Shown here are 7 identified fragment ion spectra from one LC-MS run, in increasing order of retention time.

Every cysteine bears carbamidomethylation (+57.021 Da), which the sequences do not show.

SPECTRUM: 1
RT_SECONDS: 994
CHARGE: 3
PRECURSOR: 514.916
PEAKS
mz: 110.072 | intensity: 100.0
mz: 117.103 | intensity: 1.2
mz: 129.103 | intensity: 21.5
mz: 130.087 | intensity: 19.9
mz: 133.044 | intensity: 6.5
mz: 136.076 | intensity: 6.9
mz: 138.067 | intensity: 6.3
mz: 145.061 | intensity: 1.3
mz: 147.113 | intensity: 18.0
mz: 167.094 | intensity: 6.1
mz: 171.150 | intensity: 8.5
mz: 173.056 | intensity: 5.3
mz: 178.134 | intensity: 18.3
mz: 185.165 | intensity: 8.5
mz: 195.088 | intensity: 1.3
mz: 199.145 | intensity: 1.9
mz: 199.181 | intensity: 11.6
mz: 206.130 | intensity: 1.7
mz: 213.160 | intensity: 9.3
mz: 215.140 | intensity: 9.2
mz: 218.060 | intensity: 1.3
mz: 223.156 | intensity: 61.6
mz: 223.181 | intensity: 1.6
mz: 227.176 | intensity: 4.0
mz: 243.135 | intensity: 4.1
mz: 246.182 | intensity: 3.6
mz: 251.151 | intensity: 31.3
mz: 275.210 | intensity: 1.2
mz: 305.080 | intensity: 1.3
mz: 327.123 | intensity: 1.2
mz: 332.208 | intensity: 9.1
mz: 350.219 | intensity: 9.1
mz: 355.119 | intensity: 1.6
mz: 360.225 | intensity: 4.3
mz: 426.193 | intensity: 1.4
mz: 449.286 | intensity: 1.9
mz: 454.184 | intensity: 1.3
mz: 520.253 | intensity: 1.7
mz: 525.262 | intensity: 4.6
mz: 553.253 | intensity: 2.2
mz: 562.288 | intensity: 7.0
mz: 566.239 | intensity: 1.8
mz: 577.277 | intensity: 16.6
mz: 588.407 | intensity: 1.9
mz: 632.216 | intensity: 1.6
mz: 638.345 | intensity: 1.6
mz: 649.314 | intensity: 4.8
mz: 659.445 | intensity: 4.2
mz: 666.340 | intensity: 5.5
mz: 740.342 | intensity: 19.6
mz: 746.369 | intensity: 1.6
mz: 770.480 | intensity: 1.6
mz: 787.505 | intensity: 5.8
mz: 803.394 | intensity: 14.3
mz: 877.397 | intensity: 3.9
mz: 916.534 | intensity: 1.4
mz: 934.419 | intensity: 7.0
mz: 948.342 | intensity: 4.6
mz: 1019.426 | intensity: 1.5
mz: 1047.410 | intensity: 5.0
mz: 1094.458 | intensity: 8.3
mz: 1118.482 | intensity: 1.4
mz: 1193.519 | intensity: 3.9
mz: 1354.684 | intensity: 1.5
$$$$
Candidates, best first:
1. HIVVCGHYGCGGVK	0.99
Annotation: 110.072 = imm H, 223.156 = a2, 251.151 = b2, 129.103 = y1-H2O, 130.087 = y1-NH3, 740.342 = y7, 147.113 = y1, 577.277 = y6, 803.394 = b7, 213.160 = internal IV, 350.219 = b3, 332.208 = b3-H2O, 185.165 = internal IV-CO, 171.150 = internal VV-CO, 1094.458 = y10, 934.419 = y9, 136.076 = imm Y, 133.044 = imm C(cam), 167.094 = internal GH-CO, 666.340 = b6, 360.225 = y4, 877.397 = y8, 1193.519 = y11, 246.182 = y2, 199.145 = internal VV, 449.286 = b4, 520.253 = y5, 638.345 = a6, 355.119 = internal CGH, 218.060 = internal CG, 195.088 = internal GH, 454.184 = internal VCGH

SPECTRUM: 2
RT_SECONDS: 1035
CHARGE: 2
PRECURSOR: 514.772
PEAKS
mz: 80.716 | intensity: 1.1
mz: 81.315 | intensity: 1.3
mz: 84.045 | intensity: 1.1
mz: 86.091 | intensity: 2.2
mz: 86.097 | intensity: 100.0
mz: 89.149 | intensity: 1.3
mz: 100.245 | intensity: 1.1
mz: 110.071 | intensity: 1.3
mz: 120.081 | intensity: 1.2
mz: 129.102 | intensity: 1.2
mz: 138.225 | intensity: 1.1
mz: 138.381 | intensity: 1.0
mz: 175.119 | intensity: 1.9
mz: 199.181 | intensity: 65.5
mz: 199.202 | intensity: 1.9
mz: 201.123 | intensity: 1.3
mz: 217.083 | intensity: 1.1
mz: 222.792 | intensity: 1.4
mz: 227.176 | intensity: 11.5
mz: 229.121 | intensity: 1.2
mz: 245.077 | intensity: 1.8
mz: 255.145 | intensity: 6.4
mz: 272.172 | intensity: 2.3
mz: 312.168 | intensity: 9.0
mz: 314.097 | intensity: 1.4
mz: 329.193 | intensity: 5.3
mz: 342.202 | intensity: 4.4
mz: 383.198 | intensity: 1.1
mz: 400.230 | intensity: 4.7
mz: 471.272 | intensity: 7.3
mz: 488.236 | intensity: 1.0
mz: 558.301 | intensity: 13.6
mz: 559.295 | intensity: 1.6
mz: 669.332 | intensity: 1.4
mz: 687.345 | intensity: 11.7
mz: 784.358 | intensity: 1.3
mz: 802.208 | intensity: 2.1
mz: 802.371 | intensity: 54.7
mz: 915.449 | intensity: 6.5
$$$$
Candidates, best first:
1. LIDESAAGPR	0.99
Annotation: 86.097 = imm L/I, 199.181 = a2, 802.371 = y8, 558.301 = y6, 687.345 = y7, 227.176 = b2, 312.168 = y3-NH3, 471.272 = y5, 915.449 = y9, 255.145 = y2-NH3, 329.193 = y3, 400.230 = y4, 342.202 = b3, 272.172 = y2, 175.119 = y1, 245.077 = internal DE, 669.332 = y7-H2O, 784.358 = y8-H2O, 84.045 = imm E-H2O, 217.083 = internal ES, 383.198 = y4-NH3

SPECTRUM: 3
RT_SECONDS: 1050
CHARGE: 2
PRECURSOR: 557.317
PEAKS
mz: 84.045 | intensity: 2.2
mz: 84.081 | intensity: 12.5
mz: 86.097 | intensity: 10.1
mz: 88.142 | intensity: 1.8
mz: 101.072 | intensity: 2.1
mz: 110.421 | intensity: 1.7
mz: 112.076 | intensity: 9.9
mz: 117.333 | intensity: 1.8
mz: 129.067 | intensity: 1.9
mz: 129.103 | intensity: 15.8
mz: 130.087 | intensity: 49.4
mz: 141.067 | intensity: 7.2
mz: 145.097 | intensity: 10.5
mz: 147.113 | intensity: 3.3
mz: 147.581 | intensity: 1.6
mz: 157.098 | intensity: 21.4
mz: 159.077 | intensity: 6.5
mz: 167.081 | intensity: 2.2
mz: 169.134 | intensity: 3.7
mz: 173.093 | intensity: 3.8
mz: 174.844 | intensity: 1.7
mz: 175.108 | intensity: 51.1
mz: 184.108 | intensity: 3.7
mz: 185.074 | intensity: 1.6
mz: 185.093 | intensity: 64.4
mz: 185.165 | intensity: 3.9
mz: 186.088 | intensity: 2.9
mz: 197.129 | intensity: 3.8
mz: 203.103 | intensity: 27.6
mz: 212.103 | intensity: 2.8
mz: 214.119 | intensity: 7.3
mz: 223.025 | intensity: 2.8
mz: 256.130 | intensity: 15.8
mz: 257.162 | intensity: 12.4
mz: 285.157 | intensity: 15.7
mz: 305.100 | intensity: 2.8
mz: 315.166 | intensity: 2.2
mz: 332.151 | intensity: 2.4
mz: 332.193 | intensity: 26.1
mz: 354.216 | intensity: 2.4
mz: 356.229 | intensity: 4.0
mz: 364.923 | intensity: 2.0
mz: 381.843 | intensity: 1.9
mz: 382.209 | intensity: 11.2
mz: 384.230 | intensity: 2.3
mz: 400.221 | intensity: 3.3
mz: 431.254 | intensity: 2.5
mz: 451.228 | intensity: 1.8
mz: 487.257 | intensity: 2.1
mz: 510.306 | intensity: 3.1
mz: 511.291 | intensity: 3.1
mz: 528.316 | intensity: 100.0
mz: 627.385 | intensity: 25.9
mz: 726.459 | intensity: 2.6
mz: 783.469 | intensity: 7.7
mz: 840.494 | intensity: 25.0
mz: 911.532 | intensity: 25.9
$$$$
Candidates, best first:
1. TTAGGVVPVGQK	0.99
Annotation: 528.316 = y5, 185.093 = b2-H2O, 175.108 = a2, 130.087 = y1-NH3, 203.103 = b2, 332.193 = y3, 627.385 = y6, 911.532 = y10, 840.494 = y9, 157.098 = internal GV, 129.103 = y1-H2O, 256.130 = b3-H2O, 285.157 = internal VGQ, 84.081 = imm K-NH3, 257.162 = y2-H2O, 382.209 = internal PVGQ, 145.097 = internal TA-CO, 783.469 = y8, 214.119 = internal GGV, 173.093 = internal TA, 197.129 = internal VP, 169.134 = internal VP-CO, 147.113 = y1, 511.291 = y5-NH3, 186.088 = internal GQ, 726.459 = y7, 431.254 = y4, 315.166 = y3-NH3, 84.045 = imm Q-NH3, 101.072 = imm Q, 487.257 = b6, 129.067 = internal AG

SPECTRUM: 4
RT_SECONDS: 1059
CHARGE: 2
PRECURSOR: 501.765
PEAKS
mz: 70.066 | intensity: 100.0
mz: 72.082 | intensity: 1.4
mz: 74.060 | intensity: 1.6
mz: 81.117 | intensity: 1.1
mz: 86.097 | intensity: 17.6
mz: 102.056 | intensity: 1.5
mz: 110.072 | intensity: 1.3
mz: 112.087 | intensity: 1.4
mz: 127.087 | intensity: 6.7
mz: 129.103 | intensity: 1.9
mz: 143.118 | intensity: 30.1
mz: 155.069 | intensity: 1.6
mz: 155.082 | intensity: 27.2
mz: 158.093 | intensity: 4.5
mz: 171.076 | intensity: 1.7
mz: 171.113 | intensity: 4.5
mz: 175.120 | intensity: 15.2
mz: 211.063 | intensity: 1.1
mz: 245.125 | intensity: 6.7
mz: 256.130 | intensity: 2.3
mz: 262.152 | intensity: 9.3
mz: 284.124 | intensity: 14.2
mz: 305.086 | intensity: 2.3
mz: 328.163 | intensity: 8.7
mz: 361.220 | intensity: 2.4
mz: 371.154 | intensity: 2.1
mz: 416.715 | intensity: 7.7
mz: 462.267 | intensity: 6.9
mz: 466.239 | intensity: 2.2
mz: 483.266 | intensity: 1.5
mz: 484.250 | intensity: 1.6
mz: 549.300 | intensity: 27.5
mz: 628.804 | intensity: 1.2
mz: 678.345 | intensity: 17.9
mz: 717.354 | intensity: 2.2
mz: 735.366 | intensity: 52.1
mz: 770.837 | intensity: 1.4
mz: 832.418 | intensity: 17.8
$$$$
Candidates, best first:
1. GLPGESTVSR	0.99
Annotation: 70.066 = imm P, 735.366 = y7, 143.118 = a2, 549.300 = y5, 155.082 = internal PG, 678.345 = y6, 832.418 = y8, 86.097 = imm L/I, 175.120 = y1, 284.124 = internal PGE, 262.152 = y2, 416.715 = y8 2+, 462.267 = y4, 127.087 = internal PG-CO, 245.125 = y2-NH3, 171.113 = b2, 158.093 = y1-NH3, 361.220 = y3, 717.354 = y7-H2O, 371.154 = internal PGES, 74.060 = imm T, 102.056 = imm E, 112.087 = imm R-NH3, 72.082 = imm V

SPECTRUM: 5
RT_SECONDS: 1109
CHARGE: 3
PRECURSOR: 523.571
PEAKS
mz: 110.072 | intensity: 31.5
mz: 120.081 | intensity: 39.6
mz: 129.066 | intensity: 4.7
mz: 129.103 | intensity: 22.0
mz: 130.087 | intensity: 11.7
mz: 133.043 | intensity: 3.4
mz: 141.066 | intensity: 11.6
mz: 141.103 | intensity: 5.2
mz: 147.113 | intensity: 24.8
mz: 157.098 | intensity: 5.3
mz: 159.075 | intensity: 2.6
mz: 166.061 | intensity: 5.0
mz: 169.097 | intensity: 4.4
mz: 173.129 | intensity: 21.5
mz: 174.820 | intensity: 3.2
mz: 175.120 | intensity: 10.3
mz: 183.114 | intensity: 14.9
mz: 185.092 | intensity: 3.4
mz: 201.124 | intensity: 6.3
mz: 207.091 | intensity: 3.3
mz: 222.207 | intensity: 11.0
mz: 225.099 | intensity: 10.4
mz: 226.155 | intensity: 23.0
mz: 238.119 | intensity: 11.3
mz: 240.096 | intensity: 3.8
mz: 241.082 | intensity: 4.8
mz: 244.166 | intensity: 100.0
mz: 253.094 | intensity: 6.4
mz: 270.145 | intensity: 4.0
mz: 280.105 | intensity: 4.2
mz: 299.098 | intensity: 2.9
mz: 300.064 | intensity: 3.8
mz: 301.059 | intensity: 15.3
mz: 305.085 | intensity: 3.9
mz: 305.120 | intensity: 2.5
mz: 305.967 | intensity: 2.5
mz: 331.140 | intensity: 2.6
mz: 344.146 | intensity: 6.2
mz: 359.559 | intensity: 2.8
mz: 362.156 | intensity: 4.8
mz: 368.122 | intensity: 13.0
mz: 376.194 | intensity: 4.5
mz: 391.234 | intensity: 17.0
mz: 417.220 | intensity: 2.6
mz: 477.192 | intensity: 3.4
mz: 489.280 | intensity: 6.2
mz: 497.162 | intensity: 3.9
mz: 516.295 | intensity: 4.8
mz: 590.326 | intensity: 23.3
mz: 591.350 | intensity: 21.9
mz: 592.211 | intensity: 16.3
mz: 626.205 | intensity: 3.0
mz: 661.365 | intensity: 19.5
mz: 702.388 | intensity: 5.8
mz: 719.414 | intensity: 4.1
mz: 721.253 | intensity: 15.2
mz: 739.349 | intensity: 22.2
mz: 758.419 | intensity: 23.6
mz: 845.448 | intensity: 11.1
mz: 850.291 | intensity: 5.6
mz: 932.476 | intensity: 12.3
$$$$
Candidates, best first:
1. SHHDDEEQSLFPK	0.99
Annotation: 244.166 = y2, 120.081 = imm F, 110.072 = imm H, 147.113 = y1, 226.155 = y2-H2O, 129.103 = y1-H2O, 591.350 = y5, 173.129 = internal SL-CO, 391.234 = y3, 592.211 = b5, 721.253 = b6, 183.114 = internal SL-H2O, 368.122 = internal HDD, 130.087 = y1-NH3, 225.099 = b2, 253.094 = internal HD, 201.124 = internal SL, 344.146 = b3-H2O, 702.388 = y6-NH3, 850.291 = b7, 362.156 = b3, 719.414 = y6, 497.162 = internal HDDE, 477.192 = b4, 207.091 = b2-H2O

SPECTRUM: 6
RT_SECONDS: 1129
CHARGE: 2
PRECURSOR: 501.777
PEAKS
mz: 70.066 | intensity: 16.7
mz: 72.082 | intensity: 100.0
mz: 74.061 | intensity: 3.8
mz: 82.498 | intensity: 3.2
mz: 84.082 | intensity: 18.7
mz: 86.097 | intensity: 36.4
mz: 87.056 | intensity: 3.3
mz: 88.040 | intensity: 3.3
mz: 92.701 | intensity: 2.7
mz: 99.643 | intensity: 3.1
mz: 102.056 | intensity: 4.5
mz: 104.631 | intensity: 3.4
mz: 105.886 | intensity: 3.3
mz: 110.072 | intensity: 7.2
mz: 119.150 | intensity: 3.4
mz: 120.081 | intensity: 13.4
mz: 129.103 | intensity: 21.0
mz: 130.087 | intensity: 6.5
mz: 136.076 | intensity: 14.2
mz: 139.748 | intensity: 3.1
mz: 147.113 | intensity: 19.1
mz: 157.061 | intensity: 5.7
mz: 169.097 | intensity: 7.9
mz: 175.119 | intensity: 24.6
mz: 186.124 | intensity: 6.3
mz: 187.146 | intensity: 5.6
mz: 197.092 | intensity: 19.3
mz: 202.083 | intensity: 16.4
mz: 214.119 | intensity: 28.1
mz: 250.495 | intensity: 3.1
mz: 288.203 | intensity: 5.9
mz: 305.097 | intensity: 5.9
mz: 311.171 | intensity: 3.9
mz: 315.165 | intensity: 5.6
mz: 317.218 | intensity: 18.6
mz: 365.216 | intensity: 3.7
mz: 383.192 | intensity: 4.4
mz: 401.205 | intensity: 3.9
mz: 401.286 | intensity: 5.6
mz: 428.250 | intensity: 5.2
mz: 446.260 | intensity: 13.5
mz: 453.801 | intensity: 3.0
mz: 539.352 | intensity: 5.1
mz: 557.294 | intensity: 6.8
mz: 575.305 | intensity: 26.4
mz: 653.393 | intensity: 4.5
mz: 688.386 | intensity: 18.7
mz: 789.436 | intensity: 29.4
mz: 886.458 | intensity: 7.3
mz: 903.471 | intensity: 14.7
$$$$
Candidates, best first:
1. VNTIEEGIK	0.99
Annotation: 72.082 = imm V, 86.097 = imm L/I, 789.436 = y7, 214.119 = b2, 575.305 = y5, 129.103 = y1-H2O, 197.092 = b2-NH3, 147.113 = y1, 688.386 = y6, 84.082 = imm K-NH3, 317.218 = y3, 903.471 = y8, 446.260 = y4, 886.458 = y8-NH3, 557.294 = b5, 130.087 = y1-NH3, 186.124 = a2, 315.165 = b3, 428.250 = b4, 102.056 = imm E, 74.061 = imm T, 87.056 = imm N

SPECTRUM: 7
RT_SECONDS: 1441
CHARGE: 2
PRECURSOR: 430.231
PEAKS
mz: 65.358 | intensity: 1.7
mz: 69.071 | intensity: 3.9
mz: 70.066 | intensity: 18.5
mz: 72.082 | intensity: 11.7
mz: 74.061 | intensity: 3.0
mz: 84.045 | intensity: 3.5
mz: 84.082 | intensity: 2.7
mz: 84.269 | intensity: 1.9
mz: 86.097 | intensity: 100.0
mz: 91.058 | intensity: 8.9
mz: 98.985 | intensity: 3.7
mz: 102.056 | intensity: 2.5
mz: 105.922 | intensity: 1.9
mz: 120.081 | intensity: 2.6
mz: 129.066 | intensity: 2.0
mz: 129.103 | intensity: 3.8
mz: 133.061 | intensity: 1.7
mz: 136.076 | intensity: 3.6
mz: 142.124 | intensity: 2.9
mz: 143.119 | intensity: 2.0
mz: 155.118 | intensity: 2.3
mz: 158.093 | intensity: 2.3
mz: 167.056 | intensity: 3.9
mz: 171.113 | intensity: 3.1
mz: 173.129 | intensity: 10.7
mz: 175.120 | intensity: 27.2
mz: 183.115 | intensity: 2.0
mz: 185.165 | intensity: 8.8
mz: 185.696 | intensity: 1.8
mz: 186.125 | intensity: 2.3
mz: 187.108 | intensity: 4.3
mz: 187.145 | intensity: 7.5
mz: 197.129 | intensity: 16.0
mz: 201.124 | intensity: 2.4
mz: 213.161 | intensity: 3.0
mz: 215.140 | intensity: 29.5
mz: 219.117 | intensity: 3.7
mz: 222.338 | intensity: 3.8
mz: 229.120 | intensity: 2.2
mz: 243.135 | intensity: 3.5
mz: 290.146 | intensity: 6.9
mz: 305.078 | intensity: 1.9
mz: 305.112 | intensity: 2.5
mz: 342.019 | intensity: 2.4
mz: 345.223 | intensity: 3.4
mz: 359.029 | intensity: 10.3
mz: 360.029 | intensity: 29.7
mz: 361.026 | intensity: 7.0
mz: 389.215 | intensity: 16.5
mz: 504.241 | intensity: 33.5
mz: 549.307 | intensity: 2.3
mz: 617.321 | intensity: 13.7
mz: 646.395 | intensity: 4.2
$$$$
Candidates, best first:
1. ELIDVDR	0.98
Annotation: 86.097 = imm L/I, 504.241 = y4, 215.140 = a2, 175.120 = y1, 389.215 = y3, 617.321 = y5, 72.082 = imm V, 290.146 = y2, 84.045 = imm E-H2O, 243.135 = b2, 102.056 = a1, 201.124 = internal ID-CO, 158.093 = y1-NH3, 229.120 = internal ID

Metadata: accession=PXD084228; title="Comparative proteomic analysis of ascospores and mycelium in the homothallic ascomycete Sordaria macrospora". Origin (species): Sordaria macrospora. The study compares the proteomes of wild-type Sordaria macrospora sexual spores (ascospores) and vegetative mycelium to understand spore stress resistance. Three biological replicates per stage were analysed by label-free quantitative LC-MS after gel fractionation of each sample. Sample details: genotype: wild type; medium: SWG medium. The protein sample was treated with trypsin for digestion. Instrument: Q Exactive HF (fragmentation by HCD).